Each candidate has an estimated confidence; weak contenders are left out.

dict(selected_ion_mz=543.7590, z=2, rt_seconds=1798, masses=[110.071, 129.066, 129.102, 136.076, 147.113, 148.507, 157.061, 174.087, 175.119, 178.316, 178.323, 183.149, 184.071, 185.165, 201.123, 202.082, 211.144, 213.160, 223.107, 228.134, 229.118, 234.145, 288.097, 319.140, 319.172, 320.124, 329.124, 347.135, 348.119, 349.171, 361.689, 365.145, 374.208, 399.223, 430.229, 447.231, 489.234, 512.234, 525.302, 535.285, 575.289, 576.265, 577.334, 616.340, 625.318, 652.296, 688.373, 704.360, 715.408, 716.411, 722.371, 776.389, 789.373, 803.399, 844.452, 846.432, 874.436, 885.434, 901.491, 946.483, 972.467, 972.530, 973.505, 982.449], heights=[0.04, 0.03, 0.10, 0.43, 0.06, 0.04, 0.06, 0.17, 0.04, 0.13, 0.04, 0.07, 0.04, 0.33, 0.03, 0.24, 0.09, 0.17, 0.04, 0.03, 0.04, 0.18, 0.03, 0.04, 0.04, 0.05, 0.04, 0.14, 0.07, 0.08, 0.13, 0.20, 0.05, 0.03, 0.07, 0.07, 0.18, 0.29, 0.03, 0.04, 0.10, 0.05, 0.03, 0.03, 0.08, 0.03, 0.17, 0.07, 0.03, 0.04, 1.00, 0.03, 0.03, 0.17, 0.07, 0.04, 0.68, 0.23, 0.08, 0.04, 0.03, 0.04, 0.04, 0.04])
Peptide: NSYPIYDSK
Assignment confidence: confident, 99%
Mods: none | Intensity explained: 56% | Bond coverage: 8 of 8 | Stretches of unproven order: none
Assignments: y1-H2O = 129.10; imm Y = 136.08; y1 = 147.11; a2 = 174.09; internal PI-CO = 183.15; b2-H2O = 184.07; b2 = 202.08; internal PI = 211.14; y2 = 234.15; b3-H2O = 347.14; b3-NH3 = 348.12; y3 = 349.17; y6²⁺ = 361.69; b3 = 365.15; internal YPI = 374.21; internal PIYD = 489.23; y4 = 512.23; internal PIYDS = 576.27; y5 = 625.32; y6-H2O = 704.36; y6 = 722.37; y7 = 885.43; y8 = 972.47
Another precursor seems to contribute: LVADLQQSGR [z=2] - y1 = 175.12; b2 = 213.16; y3 = 319.17; b4 = 399.22; y4 = 447.23; y5 = 575.29; y6 = 688.37; y7 = 803.40; y8 = 874.44; y9 = 973.51

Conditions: Conditions of this sample: organism: Homo sapiens; method: Orbitrap Fusion Lumos, trypsin digest, EThcD. Proteolysis was carried out with trypsin. Fragmentation | HCD.